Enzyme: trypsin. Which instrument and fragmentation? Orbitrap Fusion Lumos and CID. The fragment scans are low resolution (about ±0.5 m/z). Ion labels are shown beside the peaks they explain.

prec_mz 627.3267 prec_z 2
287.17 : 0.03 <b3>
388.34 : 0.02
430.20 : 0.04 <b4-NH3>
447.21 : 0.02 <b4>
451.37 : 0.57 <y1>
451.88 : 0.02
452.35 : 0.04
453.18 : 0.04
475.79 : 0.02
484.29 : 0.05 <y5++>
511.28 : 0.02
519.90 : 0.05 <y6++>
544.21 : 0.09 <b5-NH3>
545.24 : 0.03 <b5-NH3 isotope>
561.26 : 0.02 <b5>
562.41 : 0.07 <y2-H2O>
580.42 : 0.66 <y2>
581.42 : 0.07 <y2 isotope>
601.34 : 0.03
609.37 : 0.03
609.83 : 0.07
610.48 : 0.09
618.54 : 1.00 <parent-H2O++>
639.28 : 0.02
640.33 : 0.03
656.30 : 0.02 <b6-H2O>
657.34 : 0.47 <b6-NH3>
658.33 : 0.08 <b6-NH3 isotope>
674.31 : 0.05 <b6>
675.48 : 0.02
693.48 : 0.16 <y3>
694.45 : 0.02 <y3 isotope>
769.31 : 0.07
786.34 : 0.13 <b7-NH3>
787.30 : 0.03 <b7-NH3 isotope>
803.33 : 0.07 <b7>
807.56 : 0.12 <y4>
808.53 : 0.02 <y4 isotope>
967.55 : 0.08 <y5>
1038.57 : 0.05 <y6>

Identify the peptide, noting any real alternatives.
- QSAC(+57.02)NLEK(+304.21), probability 0.99